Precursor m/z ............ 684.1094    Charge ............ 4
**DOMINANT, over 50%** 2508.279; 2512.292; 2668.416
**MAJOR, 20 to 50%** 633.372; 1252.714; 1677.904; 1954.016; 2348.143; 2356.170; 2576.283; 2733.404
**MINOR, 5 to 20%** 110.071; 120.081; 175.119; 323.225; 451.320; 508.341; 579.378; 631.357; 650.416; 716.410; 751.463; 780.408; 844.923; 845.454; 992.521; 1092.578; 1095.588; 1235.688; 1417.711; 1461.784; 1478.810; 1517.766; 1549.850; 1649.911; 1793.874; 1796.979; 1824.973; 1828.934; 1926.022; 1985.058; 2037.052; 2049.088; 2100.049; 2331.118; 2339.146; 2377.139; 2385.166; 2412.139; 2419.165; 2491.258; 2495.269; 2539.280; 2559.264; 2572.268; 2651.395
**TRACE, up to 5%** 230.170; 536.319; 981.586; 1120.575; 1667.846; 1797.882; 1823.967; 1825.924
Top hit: (tmtpro)-EK(tmtpro)DRDPEAQFEM(ox)PYVVR
Estimated probability: 0.99
Not ruled out: n/a
Mods: a TMTpro tag on the N-terminus, a TMTpro tag on K2 and oxidation on M12; Calculated monoisotopic mass: 2732.4089 Da; Matched intensity: 38%; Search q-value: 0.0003
Annotation: b11 1954.016; b9 1677.904; y5 633.372; precursor 2733.404; b5 1252.714; y12-CH4SO 1417.711; y6-CH4SO 716.410; b12-CH4SO 2037.052; y1 175.119; a9 1649.911; b10 1824.973; a11 1926.022; a10 1796.979; imm F 120.081; y8-CH4SO 992.521; b7 1478.810; b5-NH3 1235.688; b8 1549.850; y7-CH4SO 845.454; b7-NH3 1461.784; y6 780.408; y9-CH4SO 1120.575; y4 536.319; b3 981.586

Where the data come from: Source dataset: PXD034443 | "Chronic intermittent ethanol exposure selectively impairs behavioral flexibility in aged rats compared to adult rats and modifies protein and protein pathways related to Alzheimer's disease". Source organism: Rattus norvegicus. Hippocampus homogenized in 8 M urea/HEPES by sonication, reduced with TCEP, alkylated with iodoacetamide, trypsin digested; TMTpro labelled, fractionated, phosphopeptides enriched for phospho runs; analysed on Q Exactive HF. Sample conditions: material: hippocampus; time: aged (70 weeks old at start); tmt mix: ethanol gavage and water gavage rats; fraction: 18. Protease used: trypsin. The instrument was Q Exactive HF.